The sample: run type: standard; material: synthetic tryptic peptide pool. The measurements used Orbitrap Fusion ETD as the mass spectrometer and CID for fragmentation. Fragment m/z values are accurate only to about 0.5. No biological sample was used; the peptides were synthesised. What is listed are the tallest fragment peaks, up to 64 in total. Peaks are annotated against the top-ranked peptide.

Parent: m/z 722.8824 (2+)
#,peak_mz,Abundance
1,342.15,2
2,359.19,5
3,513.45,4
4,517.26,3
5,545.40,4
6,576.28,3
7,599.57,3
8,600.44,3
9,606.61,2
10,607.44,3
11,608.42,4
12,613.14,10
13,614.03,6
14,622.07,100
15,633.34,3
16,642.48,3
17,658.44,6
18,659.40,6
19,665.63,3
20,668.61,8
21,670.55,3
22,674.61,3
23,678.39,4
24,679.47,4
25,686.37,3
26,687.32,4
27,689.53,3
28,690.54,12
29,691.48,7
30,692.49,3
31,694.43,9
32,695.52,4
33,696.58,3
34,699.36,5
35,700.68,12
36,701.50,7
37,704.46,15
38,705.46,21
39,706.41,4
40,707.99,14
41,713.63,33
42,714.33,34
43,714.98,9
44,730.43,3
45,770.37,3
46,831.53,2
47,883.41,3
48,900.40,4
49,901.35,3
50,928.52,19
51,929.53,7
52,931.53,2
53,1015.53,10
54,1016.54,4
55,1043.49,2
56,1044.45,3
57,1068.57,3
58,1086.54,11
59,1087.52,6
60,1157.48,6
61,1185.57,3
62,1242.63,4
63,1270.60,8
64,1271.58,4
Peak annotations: 342.15 is b3-NH3, 359.19 is b3, 517.26 is b5, 545.40 is y5, 622.07 is y12^2, 687.32 is a7, 714.33 is precursor-H2O^2, 730.43 is y7, 831.53 is y8, 883.41 is b9-NH3, 900.40 is b9, 901.35 is b9 iso1, 928.52 is y9, 929.53 is y9 iso1, 1015.53 is y10, 1016.54 is y10 iso1, 1044.45 is b11, 1068.57 is y11-H2O, 1086.54 is y11, 1087.52 is y11 iso1, 1157.48 is b12, 1270.60 is b13, 1271.58 is b13 iso1
Candidate: SDRASPTANSGLLR
Certainty: confident, 99%
Chemical formula: C58H101N21O22 | Precursor error: +5.0 ppm | Matched intensity: 49% | Bonds covered: 10 of 13 | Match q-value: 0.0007 | Observed mass: 1443.750 Da | Stretches of unproven order: S1-D2, A8-N9, S10-G11